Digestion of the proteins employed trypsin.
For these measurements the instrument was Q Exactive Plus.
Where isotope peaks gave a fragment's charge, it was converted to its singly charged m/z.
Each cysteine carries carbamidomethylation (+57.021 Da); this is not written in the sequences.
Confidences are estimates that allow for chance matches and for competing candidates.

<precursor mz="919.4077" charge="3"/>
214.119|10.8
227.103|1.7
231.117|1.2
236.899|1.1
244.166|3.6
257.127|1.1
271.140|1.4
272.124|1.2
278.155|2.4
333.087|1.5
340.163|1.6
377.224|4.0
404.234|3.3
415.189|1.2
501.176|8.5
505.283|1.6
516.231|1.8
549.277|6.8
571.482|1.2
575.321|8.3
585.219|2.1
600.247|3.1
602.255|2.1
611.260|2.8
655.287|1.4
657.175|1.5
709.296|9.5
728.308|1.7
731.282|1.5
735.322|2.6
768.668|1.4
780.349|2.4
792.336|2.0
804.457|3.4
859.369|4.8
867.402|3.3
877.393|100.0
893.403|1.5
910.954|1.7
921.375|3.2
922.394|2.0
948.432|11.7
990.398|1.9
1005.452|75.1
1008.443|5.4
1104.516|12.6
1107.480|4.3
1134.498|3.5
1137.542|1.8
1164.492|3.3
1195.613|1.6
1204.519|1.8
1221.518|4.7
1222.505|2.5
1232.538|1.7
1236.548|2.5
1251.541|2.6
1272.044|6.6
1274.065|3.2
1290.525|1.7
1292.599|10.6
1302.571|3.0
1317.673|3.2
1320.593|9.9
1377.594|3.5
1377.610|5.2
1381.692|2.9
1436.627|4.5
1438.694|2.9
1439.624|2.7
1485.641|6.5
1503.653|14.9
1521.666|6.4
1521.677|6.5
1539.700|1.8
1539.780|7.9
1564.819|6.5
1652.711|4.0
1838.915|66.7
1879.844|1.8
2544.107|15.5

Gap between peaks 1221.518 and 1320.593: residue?
Observed 99.075, residue mass 99.068, matched to valine (V).

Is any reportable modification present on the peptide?
No, there is none to report.

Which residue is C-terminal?
K (lysine).

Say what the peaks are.
ion	m/z
y2 +MK	278.155
y3 +V	377.224
y5 +GD	549.277
y6 +C	709.296
y7 +A	780.349
y8 +P	877.393
y9 +A	948.432
y11 +VG	1104.516
y13 +GM	1292.599
y15 +GS	1436.627
y25^2	1272.044
b2 +NV	214.119
b3 +G	271.140
b9	1005.452
b10 +E	1134.498
b11 +S	1221.518
b11^2	611.260
b12 +V	1320.593
b13 +G	1377.610
b15 +SG	1521.666
b16 +M	1652.711
b19 +VGA	1879.844
y8-18	859.369
y18-18^2	867.402
b4-18	340.163
b6-18	602.255
b12-18	1302.571
b15-18	1503.653
MV internal	231.117
GDV internal	272.124
CGD internal	333.087
PACGD internal	501.176
PACGDV internal	600.247

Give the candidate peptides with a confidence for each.
NVGSFDNRDESVGSGMVGAPACGDVMK, near certain

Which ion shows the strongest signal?
The annotation at m/z 877.393 is y8, which stands for the last 8 residues (PACGDVMK), charge 1+.

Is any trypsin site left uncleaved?
Yes, 1: after R8.